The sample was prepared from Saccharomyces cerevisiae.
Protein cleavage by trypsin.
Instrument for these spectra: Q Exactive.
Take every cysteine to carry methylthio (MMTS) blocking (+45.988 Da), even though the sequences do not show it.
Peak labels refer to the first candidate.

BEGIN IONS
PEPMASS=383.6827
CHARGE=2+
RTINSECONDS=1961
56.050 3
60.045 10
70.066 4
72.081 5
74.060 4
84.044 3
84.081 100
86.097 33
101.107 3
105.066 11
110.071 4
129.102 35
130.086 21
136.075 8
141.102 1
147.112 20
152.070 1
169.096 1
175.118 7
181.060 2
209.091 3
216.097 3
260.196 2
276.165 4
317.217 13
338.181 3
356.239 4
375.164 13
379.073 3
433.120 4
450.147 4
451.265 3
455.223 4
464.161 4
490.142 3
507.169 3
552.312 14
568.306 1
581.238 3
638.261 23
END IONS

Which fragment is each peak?
y1 at 147.11 | y2 at 260.20 | y3 at 317.22 | y5 at 581.24 | y6 at 638.26 | b4 at 450.15 | b5 at 507.17 | y1-H2O at 129.10 | y1-NH3 at 130.09 | b2-NH3 at 169.10 | b4-NH3 at 433.12 | b5-NH3 at 490.14 | a1 at 101.11 | prec-NH3²⁺ at 375.16 | internal-GCDG at 379.07 | Imm-K-NH3 at 84.08 | Imm-L/I at 86.10

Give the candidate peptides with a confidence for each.
1) KGCDGLK [confident, 99%]

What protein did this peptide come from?
Asparagine--tRNA ligase, cytoplasmic (DED81, P38707), residues 69 to 75.

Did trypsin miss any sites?
1, after K1.